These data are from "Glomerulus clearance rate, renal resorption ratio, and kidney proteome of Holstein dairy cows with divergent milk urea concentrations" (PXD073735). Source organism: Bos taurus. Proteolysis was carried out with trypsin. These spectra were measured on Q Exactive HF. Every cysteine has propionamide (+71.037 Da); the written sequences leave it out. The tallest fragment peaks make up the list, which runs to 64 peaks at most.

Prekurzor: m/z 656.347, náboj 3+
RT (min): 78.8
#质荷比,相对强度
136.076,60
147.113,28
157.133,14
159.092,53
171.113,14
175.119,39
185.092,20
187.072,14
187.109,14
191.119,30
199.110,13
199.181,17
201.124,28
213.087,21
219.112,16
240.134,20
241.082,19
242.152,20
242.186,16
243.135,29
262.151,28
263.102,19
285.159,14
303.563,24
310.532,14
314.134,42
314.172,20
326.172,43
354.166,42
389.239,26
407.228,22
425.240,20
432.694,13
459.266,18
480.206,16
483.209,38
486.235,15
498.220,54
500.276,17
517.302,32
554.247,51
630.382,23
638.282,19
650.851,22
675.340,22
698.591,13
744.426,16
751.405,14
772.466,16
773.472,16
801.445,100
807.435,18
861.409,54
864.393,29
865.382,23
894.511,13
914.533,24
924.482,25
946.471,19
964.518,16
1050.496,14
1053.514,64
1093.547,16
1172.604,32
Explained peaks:
* 147.11 = y1
* 213.09 = a2
* 241.08 = b2
* 314.17 = internal IEA
* 326.17 = a3
* 354.17 = b3
* 389.24 = y3
* 483.21 = b4
* 500.28 = y4-NH3
* 517.30 = y4
* 554.25 = b5
* 630.38 = y5
* 744.43 = y6
* 801.45 = y7
* 807.44 = y14++
* 914.53 = y8
* 1053.51 = b9
Rank 1: [Gln->pyro-Glu]-QEIEALKEEIGNIQLEK, 99%
Modified residues: cyclisation to pyroglutamate on the N-terminus
Monoisotopic mass: 1966.0259 Da
Matched intensity: 35%
Cleavages seen: 11 of 16
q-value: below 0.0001
Source protein: Kinectin 1 (KTN1, A0AAA9SFW6)
Species: Bos taurus
Measured neutral mass: 1966.019 Da